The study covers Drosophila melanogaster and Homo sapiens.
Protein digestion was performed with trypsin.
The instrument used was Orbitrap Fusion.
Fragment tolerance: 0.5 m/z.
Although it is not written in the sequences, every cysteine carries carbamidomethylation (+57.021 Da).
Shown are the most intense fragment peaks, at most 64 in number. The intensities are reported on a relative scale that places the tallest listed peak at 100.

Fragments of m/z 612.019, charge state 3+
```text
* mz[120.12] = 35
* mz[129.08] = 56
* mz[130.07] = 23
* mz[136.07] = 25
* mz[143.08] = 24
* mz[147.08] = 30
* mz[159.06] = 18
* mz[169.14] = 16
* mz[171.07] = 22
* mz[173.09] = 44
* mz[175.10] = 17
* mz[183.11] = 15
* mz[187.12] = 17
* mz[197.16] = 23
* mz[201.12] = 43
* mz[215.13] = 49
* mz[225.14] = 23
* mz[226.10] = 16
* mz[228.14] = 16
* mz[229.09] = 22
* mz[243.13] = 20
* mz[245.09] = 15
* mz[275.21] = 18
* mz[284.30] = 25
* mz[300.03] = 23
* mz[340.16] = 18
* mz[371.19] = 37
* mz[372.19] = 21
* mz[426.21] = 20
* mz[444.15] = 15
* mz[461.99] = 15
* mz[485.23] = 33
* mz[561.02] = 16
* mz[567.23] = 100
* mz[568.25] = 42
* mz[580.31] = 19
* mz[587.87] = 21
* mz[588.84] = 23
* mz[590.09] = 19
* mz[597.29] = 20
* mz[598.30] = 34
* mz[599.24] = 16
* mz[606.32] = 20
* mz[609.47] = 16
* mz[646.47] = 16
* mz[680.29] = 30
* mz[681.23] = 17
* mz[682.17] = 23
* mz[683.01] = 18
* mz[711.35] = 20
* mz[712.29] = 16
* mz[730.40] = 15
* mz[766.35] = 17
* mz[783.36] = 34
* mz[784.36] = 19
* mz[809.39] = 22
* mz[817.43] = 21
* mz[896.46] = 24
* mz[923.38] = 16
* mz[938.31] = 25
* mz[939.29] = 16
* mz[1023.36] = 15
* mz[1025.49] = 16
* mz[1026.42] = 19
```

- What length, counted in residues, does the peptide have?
  Its length is 17 residues.

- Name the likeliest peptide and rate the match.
  KGSVIIQGLEEIPVHSK
P(correct): 99%

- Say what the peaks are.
  129.08 → y1-H2O
147.08 → y1
243.13 → b5^2
245.09 → a3
284.30 → y5^2
371.19 → y3
485.23 → b5
567.23 → y5
568.25 → y5 13C
580.31 → b6-H2O
598.30 → b6
599.24 → b6 13C
680.29 → y6
681.23 → y6 13C
783.36 → b8
784.36 → b8 13C
809.39 → y7
896.46 → b9
1025.49 → b10

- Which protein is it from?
  Kinesin-like protein Klp61F (Klp61F, P46863, Drosophila melanogaster), residues 187 to 203.

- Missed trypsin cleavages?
  1: after K1.

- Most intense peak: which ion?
  The peak at m/z 567.23 is assigned to y5, which represents the last 5 residues (PVHSK), charge 1+.